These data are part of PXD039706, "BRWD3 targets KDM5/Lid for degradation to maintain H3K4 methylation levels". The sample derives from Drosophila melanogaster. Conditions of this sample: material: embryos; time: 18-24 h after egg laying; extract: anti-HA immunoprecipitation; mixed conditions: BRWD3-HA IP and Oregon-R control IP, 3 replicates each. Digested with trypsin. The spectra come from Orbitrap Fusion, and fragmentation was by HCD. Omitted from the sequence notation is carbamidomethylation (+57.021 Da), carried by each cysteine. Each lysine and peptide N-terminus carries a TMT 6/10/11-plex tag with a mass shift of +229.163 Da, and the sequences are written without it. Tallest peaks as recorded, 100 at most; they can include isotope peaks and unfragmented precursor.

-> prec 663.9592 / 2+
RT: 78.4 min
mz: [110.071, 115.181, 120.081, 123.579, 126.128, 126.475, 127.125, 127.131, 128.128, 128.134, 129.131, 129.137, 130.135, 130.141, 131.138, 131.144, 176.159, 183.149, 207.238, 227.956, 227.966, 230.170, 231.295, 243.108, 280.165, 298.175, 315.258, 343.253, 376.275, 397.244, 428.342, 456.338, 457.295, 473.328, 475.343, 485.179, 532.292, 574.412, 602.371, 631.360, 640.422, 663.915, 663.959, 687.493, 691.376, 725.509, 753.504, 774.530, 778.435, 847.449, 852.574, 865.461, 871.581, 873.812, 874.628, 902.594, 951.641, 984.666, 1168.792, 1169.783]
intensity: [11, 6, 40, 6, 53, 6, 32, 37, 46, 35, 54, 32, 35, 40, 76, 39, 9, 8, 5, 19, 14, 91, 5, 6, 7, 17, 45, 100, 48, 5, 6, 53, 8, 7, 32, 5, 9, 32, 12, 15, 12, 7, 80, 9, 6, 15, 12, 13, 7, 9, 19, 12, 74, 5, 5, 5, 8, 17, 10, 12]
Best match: ILPSLVVK
Conf.: 99%
Mods: only the fixed ones
Formula: C58[13C]8H117N11[15N]2O14
Calculated mass: 1325.9052 Da
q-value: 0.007
Fragment annotation: 126.128 = reporter ion, 127.125 = reporter ion, 127.131 = reporter ion, 128.128 = reporter ion, 128.134 = reporter ion, 129.131 = reporter ion, 129.137 = reporter ion, 130.135 = reporter ion, 130.141 = reporter ion, 131.138 = reporter ion, 131.144 = reporter ion, 230.170 = whole tag, 280.165 = int. LPS-H2O, 298.175 = int. LPS, 315.258 = a_1, 343.253 = b_1, 376.275 = y_1, 397.244 = int. PSLV, 428.342 = a_2, 456.338 = b_2, 475.343 = y_2, 574.412 = y_3, 640.422 = b_4, 663.959 = p^2+, 687.493 = y_4, 725.509 = a_5, 753.504 = b_5, 774.530 = y_5, 852.574 = b_6, 871.581 = y_6, 951.641 = b_7, 984.666 = y_7